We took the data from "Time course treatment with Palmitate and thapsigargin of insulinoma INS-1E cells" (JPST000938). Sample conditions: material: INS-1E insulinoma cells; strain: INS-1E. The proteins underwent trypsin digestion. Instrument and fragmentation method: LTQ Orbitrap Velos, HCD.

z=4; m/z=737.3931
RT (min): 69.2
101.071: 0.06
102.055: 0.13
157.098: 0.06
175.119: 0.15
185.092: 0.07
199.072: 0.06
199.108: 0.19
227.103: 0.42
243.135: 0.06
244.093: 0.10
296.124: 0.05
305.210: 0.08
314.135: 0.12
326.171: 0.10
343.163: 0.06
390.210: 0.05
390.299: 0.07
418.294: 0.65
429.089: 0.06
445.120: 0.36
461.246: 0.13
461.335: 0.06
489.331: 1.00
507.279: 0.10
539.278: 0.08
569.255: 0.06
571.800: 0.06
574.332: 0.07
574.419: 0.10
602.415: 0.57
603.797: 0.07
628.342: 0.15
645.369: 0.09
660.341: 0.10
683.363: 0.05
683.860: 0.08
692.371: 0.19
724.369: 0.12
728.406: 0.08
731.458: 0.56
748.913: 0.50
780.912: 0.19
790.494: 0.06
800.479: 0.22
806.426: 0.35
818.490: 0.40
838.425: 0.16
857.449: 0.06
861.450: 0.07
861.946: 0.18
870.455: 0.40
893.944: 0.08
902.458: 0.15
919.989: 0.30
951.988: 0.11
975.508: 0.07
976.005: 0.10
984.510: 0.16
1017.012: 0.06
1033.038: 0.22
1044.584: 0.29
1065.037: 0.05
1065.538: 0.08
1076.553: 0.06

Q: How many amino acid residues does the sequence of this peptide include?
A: 23 residues.

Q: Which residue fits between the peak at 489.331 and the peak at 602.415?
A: Spacing 113.084 -> leucine or isoleucine (L/I), residue mass 113.084.

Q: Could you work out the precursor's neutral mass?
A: A neutral mass of 2945.543 Da follows from (m/z − 1.00728) × 4.

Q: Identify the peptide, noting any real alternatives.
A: [iTRAQ8plex]-LALESPEVQDLQLEREM[Oxidation]ALATNR (0.99)

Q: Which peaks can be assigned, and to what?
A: 101.071 [imm Q], 102.055 [imm E], 157.098 [internal SP-CO], 175.119 [y1], 185.092 [internal SP], 199.108 [internal PE-CO], 227.103 [internal PE], 243.135 [internal LE], 244.093 [internal QD], 296.124 [internal ESP-H2O], 305.210 [cleaved tag], 314.135 [internal ESP], 326.171 [internal PEV], 343.163 [internal VQD], 390.210 [y3], 390.299 [a1], 418.294 [b1], 461.246 [y4], 461.335 [a2], 489.331 [b2], 507.279 [y9-CH4SO^2], 539.278 [y9^2], 569.255 [internal PEVQD], 571.800 [y10-CH4SO^2], 574.332 [y5], 574.419 [a3], 602.415 [b3], 603.797 [y10^2], 628.342 [y6-NH3], 645.369 [y6], 660.341 [y11^2], 692.371 [y12-CH4SO^2], 724.369 [y12^2], 728.406 [y7-CH4SO], 731.458 [b4], 748.913 [y13-CH4SO^2], 780.912 [y13^2], 790.494 [a5], 800.479 [b5-H2O], 806.426 [y14-CH4SO^2], 818.490 [b5], 838.425 [y14^2], 857.449 [y8-CH4SO], 870.455 [y15-CH4SO^2], 893.944 [y15-NH3^2], 902.458 [y15^2], 919.989 [y16-CH4SO^2], 951.988 [y16^2], 1033.038 [y18-CH4SO^2], 1044.584 [b7], 1065.037 [y18^2], 1065.538 [y18^2 isotope]